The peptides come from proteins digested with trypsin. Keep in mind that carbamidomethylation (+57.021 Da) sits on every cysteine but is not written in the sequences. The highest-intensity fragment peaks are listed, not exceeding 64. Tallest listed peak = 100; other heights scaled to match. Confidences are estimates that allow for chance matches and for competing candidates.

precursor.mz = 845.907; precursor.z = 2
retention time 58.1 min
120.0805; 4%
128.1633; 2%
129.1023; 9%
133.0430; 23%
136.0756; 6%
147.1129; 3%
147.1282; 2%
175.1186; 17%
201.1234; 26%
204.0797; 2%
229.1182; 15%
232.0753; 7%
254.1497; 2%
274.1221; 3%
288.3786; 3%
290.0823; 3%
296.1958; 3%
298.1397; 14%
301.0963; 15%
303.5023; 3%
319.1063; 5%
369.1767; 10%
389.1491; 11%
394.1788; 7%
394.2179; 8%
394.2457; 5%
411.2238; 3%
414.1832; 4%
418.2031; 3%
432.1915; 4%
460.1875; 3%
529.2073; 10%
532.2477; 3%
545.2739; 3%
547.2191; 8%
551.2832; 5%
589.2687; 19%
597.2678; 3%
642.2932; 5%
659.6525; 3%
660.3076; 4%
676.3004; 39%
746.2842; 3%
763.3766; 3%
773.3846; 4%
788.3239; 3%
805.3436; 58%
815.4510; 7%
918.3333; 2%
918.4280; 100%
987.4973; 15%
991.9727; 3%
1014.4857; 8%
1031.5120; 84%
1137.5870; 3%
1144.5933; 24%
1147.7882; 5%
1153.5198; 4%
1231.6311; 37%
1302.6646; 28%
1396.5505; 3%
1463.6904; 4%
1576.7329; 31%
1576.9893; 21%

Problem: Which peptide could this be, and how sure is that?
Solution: DICASLLLESGNNER
ID confidence: 0.99
Next best: none found

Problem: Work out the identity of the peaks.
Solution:
ion	m/z
immonium C(cam)	133.0430
y1	175.1186
a2	201.1234
internal CA-CO	204.0797
b2	229.1182
internal CA	232.0753
internal IC	274.1221
internal CAS-H2O	301.0963
internal CAS	319.1063
b3	389.1491
y3	418.2031
a4	432.1915
b4	460.1875
b5-H2O	529.2073
y4	532.2477
b5	547.2191
y5	589.2687
b6-H2O	642.2932
b6	660.3076
y6	676.3004
b7	773.3846
y7-NH3	788.3239
y7	805.3436
y8	918.4280
y9-NH3	1014.4857
y9	1031.5120
y10	1144.5933
y11	1231.6311
y12	1302.6646

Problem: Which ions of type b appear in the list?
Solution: b2, b3, b4, b5, b6 and b7.

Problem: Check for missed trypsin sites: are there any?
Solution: Missed cleavages: none.

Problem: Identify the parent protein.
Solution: Dopamine N-acetyltransferase-like (G4LYW8), residues 166 to 180.

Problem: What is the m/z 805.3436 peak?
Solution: Assignment for m/z 805.3436: y7, i.e. the last 7 residues (ESGNNER), charge 1+.